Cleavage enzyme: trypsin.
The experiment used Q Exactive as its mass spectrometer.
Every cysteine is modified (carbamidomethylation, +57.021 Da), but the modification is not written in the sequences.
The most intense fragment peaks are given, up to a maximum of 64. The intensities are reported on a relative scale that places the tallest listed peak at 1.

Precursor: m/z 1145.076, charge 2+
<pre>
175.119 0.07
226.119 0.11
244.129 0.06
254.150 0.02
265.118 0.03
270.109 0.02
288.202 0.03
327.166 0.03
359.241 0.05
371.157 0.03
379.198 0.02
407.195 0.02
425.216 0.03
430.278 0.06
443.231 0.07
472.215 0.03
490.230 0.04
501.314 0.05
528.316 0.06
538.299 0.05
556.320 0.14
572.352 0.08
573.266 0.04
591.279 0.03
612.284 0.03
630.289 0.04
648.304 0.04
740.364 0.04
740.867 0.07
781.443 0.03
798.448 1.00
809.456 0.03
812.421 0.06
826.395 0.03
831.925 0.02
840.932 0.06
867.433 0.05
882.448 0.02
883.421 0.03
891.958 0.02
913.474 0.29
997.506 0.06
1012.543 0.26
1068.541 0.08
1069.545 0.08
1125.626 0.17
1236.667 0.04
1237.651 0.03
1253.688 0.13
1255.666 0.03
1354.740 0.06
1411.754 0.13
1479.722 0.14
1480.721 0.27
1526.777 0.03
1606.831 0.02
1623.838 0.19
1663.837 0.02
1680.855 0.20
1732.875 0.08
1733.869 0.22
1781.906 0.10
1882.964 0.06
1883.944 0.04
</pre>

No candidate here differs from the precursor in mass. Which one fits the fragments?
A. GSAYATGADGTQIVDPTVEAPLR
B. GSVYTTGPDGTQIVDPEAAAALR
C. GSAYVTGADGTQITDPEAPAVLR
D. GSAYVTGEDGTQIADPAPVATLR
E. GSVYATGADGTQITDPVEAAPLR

(B)
Tally of matched b and y ions: 2 for A, 22 for B, 2 for C, 2 for D and 5 for E.

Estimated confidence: 99%
Matched peaks: 175.119 = y1 +R, 288.202 = y2 +L, 359.241 = y3 +A, 430.278 = y4 +A, 501.314 = y5 +A, 572.352 = y6 +A, 798.448 = y8 +PE, 913.474 = y9 +D, 1012.543 = y10 +V, 1125.626 = y11 +I, 1253.688 = y12 +Q, 1354.740 = y13 +T, 1411.754 = y14 +G, 1526.777 = y15 +D, 1623.838 = y16 +P, 812.421 = y16^2, 1680.855 = y17 +G, 840.932 = y17^2, 1781.906 = y18 +T, 1882.964 = y19 +T, 244.129 = b3 +GSV, 407.195 = b4 +Y, 1236.667 = y12-NH3, 1663.837 = y17-NH3, 831.925 = y17-H2O^2, 882.448 = y18-H2O^2, 226.119 = b3-H2O, 490.230 = b5-H2O, 591.279 = b6-H2O, 648.304 = b7-H2O, 379.198 = a4, 265.118 = int. YT, 270.109 = int. GPD, 371.157 = int. TGPD